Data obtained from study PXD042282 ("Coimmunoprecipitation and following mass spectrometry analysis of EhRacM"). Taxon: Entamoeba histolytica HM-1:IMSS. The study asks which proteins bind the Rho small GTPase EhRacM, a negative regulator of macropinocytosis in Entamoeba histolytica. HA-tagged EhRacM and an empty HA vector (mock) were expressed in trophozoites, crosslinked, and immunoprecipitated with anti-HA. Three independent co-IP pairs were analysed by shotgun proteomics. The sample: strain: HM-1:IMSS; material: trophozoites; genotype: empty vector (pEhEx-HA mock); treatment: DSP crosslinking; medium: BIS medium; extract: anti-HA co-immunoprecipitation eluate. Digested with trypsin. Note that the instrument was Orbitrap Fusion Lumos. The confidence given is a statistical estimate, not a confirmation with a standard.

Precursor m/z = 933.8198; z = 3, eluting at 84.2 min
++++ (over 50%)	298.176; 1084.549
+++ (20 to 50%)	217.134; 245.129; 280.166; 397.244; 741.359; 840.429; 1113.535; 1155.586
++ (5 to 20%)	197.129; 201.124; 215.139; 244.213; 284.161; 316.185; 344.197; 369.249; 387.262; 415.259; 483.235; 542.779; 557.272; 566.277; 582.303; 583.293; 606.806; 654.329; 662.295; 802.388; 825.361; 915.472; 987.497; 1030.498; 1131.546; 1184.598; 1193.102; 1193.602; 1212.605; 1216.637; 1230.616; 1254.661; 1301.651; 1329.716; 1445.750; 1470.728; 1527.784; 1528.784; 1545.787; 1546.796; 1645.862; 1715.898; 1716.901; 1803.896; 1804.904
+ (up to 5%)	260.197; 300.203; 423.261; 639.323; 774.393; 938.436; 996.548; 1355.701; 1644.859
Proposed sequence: ITTVPFTHVGYIDTVAPFVSAC[Carbamidomethyl]YLK
Reliability: 99%
Modifications: carbamidomethylation on C22
Chemical formula: C132H199N29O36S
Theoretical neutral mass: 2798.4353 Da
Taxon: Entamoeba histolytica
Measured neutral mass: 2798.438 Da
Labelled peaks:
260.197,y(2)
423.261,y(3)
583.293,y(4)
654.329,y(5)
741.359,y(6)
840.429,y(7)
987.497,y(8)
1084.549,y(9)
542.779,y(9)^2
1155.586,y(10)
1254.661,y(11)
1355.701,y(12)
1470.728,y(13)
1803.896,y(16)
1193.102,y(21)^2
215.139,b(2)
316.185,b(3)
415.259,b(4)
996.548,b(9)
1216.637,b(11)
1329.716,b(12)
1545.787,b(14)
1644.859,b(15)
1715.898,b(16)
1184.598,y(21)-NH3^2
197.129,b(2)-H2O
298.176,b(3)-H2O
397.244,b(4)-H2O
1527.784,b(14)-H2O
387.262,a(4)
201.124,internal TV
217.134,internal PF-CO
245.129,internal PF
344.197,internal VPF
483.235,internal PFTH
582.303,internal PFTHV
639.323,internal PFTHVG
662.295,internal PFVSAC[Carbamidomethyl]
1193.602,y(21)^2 iso1
1528.784,b(14)-H2O iso1
1546.796,b(14) iso1
1645.862,b(15) iso1
1716.901,b(16) iso1
1804.904,y(16) iso1